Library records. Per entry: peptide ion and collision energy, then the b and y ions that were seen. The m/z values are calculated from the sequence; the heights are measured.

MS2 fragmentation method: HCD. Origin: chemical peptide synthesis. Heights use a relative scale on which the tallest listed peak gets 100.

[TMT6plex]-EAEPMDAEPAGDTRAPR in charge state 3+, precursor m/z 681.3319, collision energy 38
175.119|9% y1,250.159|1% y4^2+,272.172|6% y2,300.682|90% y5^2+,343.209|9% y3
358.196|2% y6^2+,359.213|14% b1,422.225|2% y8^2+,430.250|13% b2,470.752|100% y9^2+
535.273|4% y10^2+,559.292|86% b3,570.791|63% y11^2+,600.358|13% y5,628.305|3% y12^2+
656.345|5% b4,742.352|26% y14^2+,772.406|3% y7,787.386|7% b5,842.391|9% y16^2+
850.393|3% b14^2+,902.413|43% b6,934.438|3% b16^2+,940.496|14% y9,973.450|16% b7
1102.492|19% b8,1140.576|2% y11,1442.631|2% b12

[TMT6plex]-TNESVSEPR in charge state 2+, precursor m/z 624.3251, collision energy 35
175.119|8% y1,272.172|100% y2,331.218|4% b1,445.261|2% b2,488.246|1% y4
574.303|6% b3,661.335|4% b4,674.347|4% y6,760.404|5% b5,847.436|5% b6
917.432|2% y8,976.478|26% b7

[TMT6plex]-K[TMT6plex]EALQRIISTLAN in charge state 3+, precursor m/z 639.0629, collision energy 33
133.061|87% y1,204.098|53% y2,294.218|6% b1^2+,317.182|2% y3,358.739|17% b2^2+
394.258|9% b3^2+,450.800|6% b4^2+,514.829|4% b5^2+,587.428|2% b1,592.879|9% b6^2+
649.421|9% b7^2+,705.964|17% b8^2+,716.471|2% b2,749.479|17% b9^2+,800.003|83% b10^2+
856.545|100% b11^2+,892.064|85% b12^2+,1199.711|4% y11

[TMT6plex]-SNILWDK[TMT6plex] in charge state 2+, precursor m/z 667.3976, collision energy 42
317.202|26% b1,376.276|100% y1,431.245|68% b2,491.303|26% y2,544.329|54% b3
657.413|38% b4,677.382|30% y3,790.466|23% y4,843.493|5% b5,903.550|5% y5
958.520|12% b6

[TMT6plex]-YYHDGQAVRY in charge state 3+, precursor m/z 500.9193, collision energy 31
182.081|2% y1,338.182|4% y2,347.182|27% b3^2+,393.234|23% b1,404.695|50% b4^2+
433.206|18% b5^2+,437.251|7% y3,473.230|6% y8^2+,497.235|18% b6^2+,508.288|27% y4
532.754|12% b7^2+,554.762|2% y9^2+,556.297|100% b2,582.288|2% b8^2+,636.346|13% y5
693.368|73% y6,808.395|67% y7,865.404|3% b5,945.454|3% y8

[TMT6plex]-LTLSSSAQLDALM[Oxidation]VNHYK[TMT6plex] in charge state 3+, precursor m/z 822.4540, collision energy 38
338.703|23% y3^2+,343.254|38% b1,376.276|100% y1,395.724|12% y4^2+,444.302|22% b2
445.258|22% y5^2+,539.339|99% y2,557.386|27% b3,575.318|5% y7^2+,610.837|7% y8^2+
644.418|27% b4,676.398|43% y3,731.450|26% b5,790.441|94% y4,818.482|45% b6
824.440|5% y12^2+,889.509|62% y5,1017.578|43% b8,1130.662|5% b9,1245.689|21% b10
1316.726|12% b11,1429.810|6% b12

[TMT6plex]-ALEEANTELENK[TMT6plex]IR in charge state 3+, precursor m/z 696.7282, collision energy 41
175.119|63% y1,288.203|11% y2,301.207|82% b1,323.234|4% y3^2+,380.256|19% y4^2+
414.291|51% b2,444.777|3% y5^2+,501.319|19% y6^2+,543.334|77% b3,565.840|3% y7^2+
616.364|5% y8^2+,645.461|4% y3,672.377|100% b4,673.385|41% y9^2+,708.904|8% y10^2+
743.414|53% b5,759.504|22% y4,773.425|5% y11^2+,837.947|6% y12^2+,857.457|34% b6
888.546|15% y5,894.489|7% y13^2+,900.991|2% b12^2+,957.533|11% b13^2+,958.504|19% b7
1001.630|17% y6,1087.547|14% b8,1130.673|10% y7,1200.631|4% b9,1231.721|10% y8
1345.764|10% y9,1416.801|10% y10,1443.716|3% b11,1545.843|4% y11,1674.886|2% y12

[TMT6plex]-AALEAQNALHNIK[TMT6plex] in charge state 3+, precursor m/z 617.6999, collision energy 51
301.207|30% b1,302.205|3% y3^2+,370.734|1% y4^2+,372.244|63% b2,376.276|33% y1
485.328|56% b3,489.360|16% y2,603.403|18% y3,614.371|100% b4,685.408|29% b5
740.462|3% y4,813.467|14% b6,927.510|7% b7,998.547|2% b8

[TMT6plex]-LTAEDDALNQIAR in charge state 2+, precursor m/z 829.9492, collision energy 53
175.119|100% y1,246.156|23% y2,343.254|87% b1,359.240|10% y3,444.302|49% b2
515.339|31% b3,601.342|3% y5,644.382|22% b4,714.426|2% y6,759.409|23% b5
785.463|11% y7,874.436|68% b6,900.490|2% y8,945.473|12% b7,1058.557|1% b8

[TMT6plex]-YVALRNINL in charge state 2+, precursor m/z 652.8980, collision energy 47
132.102|3% y1,246.145|6% y2,393.234|57% b1,416.766|20% b5^2+,473.787|6% b6^2+
492.302|60% b2,530.329|2% b7^2+,563.339|100% b3,587.351|2% b8^2+,629.373|6% y5
676.423|27% b4,742.457|3% y6,813.494|5% y7,832.524|2% b5,912.562|4% y8
946.567|2% b6

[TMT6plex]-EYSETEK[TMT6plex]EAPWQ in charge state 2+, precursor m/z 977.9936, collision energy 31
147.076|3% y1,333.156|8% y2,359.213|22% b1,430.208|29% y3,494.277|4% y6^2+
501.246|6% y4,522.276|12% b2,609.308|7% b3,663.353|15% b7^2+,727.874|76% b8^2+
738.351|11% b4,763.393|100% b9^2+,811.919|25% b10^2+,839.398|6% b5,904.959|51% b11^2+
968.441|17% b6,987.546|13% y6,1116.589|5% y7,1217.636|7% y8,1325.699|9% b7
1346.679|6% y9,1433.711|7% y10,1454.741|31% b8,1525.779|35% b9,1596.774|8% y11

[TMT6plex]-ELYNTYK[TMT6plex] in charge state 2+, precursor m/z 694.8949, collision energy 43
359.213|100% b1,376.276|37% y1,472.297|57% b2,539.339|23% y2,635.360|28% b3
640.387|18% y3,749.403|24% b4,754.430|16% y4,850.451|9% b5,917.493|11% y5
1013.514|3% b6,1030.577|9% y6

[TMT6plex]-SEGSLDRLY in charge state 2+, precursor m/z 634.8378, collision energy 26
446.245|20% b2,451.266|60% y3,487.759|100% b7^2+,544.301|40% b8^2+,818.409|80% b6
823.431|20% y7

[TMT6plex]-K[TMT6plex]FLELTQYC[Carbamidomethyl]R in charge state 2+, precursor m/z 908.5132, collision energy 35
175.119|89% y1,335.150|16% y2,498.213|19% y3,545.357|60% b5^2+,587.428|100% b1
595.881|57% b6^2+,626.271|17% y4,659.910|88% b7^2+,727.319|32% y5,734.497|45% b2
741.442|40% b8^2+,821.457|27% b9^2+,840.403|79% y6,847.581|42% b3,969.446|27% y7
976.623|92% b4,1082.530|29% y8,1089.707|33% b5,1190.755|17% b6,1229.598|61% y9
1641.907|18% b9